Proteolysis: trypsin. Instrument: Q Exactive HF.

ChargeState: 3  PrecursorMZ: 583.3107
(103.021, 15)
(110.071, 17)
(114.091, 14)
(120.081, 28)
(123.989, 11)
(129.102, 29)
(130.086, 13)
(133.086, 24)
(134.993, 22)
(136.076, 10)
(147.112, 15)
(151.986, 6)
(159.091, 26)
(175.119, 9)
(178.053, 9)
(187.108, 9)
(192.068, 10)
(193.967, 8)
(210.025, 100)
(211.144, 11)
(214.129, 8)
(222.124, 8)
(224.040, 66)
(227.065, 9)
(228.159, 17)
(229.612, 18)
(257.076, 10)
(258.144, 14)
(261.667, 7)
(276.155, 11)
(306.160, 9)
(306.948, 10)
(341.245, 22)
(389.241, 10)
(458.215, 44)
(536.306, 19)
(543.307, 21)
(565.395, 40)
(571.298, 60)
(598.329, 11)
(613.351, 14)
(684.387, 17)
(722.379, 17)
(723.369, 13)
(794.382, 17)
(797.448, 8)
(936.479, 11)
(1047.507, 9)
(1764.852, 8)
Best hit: RGPM[Oxidation]LLQDVWFLEK - 99%
Molecular formula: C81H126N20O21S; Mass error: -1.4 ppm; Backbone bonds with an ion: 10 of 13; Neutral mass: 1746.910 Da; Residues whose order the peaks leave open: R1-G2, P3-M4, D8-V9
Matched peaks:
m/z 120.08: imm. F
m/z 129.10: y1-H2O+
m/z 130.09: y1-NH3+
m/z 147.11: y1+
m/z 159.09: imm. W
m/z 214.13: b2+
m/z 229.61: b4++
m/z 258.14: y2-H2O+
m/z 276.16: y2+
m/z 389.24: y3+
m/z 458.22: b4+
m/z 536.31: y4+
m/z 543.31: a5+
m/z 571.30: b5+
m/z 684.39: b6+
m/z 722.38: y5+
m/z 936.48: y7+
m/z 1047.51: y8-NH3+